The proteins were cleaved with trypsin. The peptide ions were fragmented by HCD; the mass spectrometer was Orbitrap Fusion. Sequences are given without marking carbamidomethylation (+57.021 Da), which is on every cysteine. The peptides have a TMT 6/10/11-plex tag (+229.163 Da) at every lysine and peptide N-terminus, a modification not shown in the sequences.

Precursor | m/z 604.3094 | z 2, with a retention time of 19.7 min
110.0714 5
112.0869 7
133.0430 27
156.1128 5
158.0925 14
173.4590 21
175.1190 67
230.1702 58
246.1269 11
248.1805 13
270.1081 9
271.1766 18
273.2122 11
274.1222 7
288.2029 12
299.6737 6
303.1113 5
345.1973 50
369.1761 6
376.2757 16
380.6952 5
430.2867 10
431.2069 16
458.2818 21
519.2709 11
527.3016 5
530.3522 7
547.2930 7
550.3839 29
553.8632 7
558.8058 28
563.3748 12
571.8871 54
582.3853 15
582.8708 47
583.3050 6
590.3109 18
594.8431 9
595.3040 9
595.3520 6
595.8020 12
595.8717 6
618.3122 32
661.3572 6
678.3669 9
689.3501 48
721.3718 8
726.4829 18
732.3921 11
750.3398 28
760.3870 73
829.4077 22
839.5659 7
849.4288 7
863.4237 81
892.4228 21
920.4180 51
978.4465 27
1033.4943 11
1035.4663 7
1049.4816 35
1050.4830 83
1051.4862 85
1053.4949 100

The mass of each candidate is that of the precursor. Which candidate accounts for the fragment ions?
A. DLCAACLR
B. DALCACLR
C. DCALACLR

A: DLCAACLR. Counting the matched b and y ions gives 13 for A, 9 for B and 9 for C.

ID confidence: almost certain, 99%
Annotation:
- imm R-17, 112.0869
- imm C(cam), 133.0430
- y1-17, 158.0925
- y1, 175.1190
- cleaved tag, 230.1702
- y2-17, 271.1766
- y2, 288.2029
- internal CAA, 303.1113
- b1, 345.1973
- a2, 430.2867
- y3-17, 431.2069
- b2, 458.2818
- y4, 519.2709
- y5, 590.3109
- p-18^2, 595.3040
- p-17^2, 595.8020
- b3, 618.3122
- a4, 661.3572
- b4, 689.3501
- a5, 732.3921
- y6, 750.3398
- b5, 760.3870
- y7, 863.4237
- a6, 892.4228
- b6, 920.4180
- b7, 1033.4943